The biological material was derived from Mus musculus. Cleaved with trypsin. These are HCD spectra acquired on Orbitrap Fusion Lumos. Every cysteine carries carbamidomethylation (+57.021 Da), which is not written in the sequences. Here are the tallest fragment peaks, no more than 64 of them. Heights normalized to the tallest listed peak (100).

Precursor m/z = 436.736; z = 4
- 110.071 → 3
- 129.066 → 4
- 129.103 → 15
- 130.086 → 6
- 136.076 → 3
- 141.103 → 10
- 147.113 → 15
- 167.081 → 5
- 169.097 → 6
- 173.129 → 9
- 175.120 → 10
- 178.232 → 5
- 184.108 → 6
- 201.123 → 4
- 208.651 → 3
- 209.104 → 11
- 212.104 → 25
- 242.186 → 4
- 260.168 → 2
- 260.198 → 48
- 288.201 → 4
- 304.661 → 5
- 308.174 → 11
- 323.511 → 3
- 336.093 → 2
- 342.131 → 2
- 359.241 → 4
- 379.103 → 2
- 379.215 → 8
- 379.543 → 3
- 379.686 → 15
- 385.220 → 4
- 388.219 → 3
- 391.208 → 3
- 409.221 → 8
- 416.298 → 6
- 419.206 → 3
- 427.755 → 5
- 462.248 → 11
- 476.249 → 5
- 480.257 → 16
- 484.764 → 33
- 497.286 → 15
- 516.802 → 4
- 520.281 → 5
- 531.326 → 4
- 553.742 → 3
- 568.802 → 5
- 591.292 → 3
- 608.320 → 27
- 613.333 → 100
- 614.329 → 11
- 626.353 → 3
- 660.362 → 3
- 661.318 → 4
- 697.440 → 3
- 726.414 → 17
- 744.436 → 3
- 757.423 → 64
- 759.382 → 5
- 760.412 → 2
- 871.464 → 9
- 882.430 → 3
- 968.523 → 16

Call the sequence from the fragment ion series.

Precursor (4+) at m/z 436.736: neutral mass 1742.915 Da.

With water plus a proton (19.018) as the starting point, the y ladder from the C-terminus reads:
y1 175.120: +156.102 = R
y3 416.298: +241.178 = a gap consistent with K + L/I
y4 531.326: +115.028 = D
y5 660.362: +129.036 = E
y6 757.423: +97.061 = P
y7 871.464: +114.041 = N
y8 968.523: +97.059 = P
Whole peptide (MH+) minus the last y ion: 775.40 = a gap (residues unknown)

The b-ion series, read from the N-terminus, with a start of 1.007 (one proton):
b2 209.104: +208.097 = a gap consistent with A + H
b3 308.174: +99.070 = V
b4 409.221: +101.047 = T
b5 480.257: +71.036 = A
b6 608.320: +128.063 = Q

Between the cleavages of b 608.320 and y 968.523, by the precursor mass: 168.09 = a gap consistent with A + P

Together the steps give [208.097]VTAQ[168.09]PNPED[241.178]R, with each open stretch written as its mass.

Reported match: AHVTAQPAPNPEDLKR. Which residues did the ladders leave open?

Gap 208.097 -> AH (208.096)
Gap 168.09 -> PA (168.090)
Gap 241.178 -> LK (241.179)
The peptide's calculated mass is 1742.906 Da.

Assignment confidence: very strong, 99%
Annotated peaks:
ion	m/z
y1	175.120
y3	416.298
y3++	208.651
y4	531.326
y5	660.362
y6	757.423
y6++	379.215
y7	871.464
y8	968.523
y8++	484.764
y8+++	323.511
y9++	520.281
y10++	568.802
y10+++	379.543
b2	209.104
b3	308.174
b4	409.221
b5	480.257
b6	608.320
b6++	304.661
y8-NH3++	476.249
b4-H2O	391.208
b5-H2O	462.248
b6-NH3	591.292
b8-NH3	759.382
int. PA-CO	141.103
int. PA	169.097
int. VT-CO	173.129
int. PN-CO	184.108
int. VT	201.123
int. PN	212.104
int. LK	242.186
int. PED	342.131
imm. H	110.071